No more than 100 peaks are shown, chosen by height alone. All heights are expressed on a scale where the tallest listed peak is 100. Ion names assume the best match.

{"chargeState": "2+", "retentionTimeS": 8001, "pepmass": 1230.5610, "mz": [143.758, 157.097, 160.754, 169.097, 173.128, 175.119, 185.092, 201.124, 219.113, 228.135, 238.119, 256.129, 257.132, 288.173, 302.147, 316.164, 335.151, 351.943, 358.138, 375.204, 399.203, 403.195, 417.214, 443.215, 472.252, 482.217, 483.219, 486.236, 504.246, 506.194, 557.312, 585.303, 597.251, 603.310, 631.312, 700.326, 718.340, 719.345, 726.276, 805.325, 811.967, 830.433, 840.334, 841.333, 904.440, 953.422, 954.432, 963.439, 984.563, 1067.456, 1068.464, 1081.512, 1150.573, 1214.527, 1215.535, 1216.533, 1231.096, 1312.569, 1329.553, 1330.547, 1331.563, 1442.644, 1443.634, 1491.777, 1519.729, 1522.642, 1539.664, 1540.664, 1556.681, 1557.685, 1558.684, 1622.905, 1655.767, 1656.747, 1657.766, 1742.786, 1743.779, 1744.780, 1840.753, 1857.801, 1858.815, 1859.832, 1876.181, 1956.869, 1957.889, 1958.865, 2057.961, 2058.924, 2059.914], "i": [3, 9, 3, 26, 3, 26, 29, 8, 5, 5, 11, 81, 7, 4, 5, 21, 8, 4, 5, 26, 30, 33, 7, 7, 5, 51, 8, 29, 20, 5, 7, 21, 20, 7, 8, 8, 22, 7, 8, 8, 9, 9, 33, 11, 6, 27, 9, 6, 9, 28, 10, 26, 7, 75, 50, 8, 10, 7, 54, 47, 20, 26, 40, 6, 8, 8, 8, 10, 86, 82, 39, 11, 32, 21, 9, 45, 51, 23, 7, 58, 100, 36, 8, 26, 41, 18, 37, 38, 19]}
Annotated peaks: 157.097 = a2, 169.097 = int(PA), 173.128 = int(TV-28), 175.119 = y1, 185.092 = b2, 201.124 = int(TV), 219.113 = int(AF), 228.135 = a3, 238.119 = b3-18, 256.129 = b3, 257.132 = b3 isotope, 316.164 = int(PAF), 335.151 = y2, 375.204 = a4, 403.195 = b4, 417.214 = int(PAFT), 482.217 = y3, 483.219 = y3 isotope, 486.236 = b5-18, 504.246 = b5, 585.303 = b6-18, 597.251 = y4, 603.310 = b6, 631.312 = int(PAFTVD), 700.326 = b7-18, 718.340 = b7, 719.345 = b7 isotope, 840.334 = y6, 841.333 = y6 isotope, 904.440 = b9, 953.422 = y7, 954.432 = y7 isotope, 1067.456 = y8, 1068.464 = y8 isotope, 1214.527 = y9, 1215.535 = y9 isotope, 1216.533 = y9 2nd isotope, 1329.553 = y10, 1330.547 = y10 isotope, 1442.644 = y11, 1539.664 = y12-17, 1540.664 = y12-17 isotope, 1556.681 = y12, 1557.685 = y12 isotope, 1558.684 = y12 2nd isotope, 1655.767 = y13, 1742.786 = y14, 1743.779 = y14 isotope, 1744.780 = y14 2nd isotope, 1840.753 = y15-17, 1857.801 = y15, 1858.815 = y15 isotope, 1859.832 = y15 2nd isotope, 1956.869 = y16
Candidates:
1. SPAFTVDSVNLDFNLNEDFC[+57.0215]R - firm, 99%
Mods: carbamidomethylation on C20; Molecular formula: C107H158N28O37S; Bonds covered: 18 of 20; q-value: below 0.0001; Observed mass: 2459.107 Da; Order not fixed by the main ion series: S1-P2, N16-E17

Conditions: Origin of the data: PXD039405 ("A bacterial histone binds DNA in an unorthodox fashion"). Sample conditions: organism: Bdellovibrio bacteriovorus; material: cells; extract: whole cell extract; method: Q Exactive, HCD, 120 min gradient. Digestion enzyme: trypsin. Spectra were acquired by HCD fragmentation.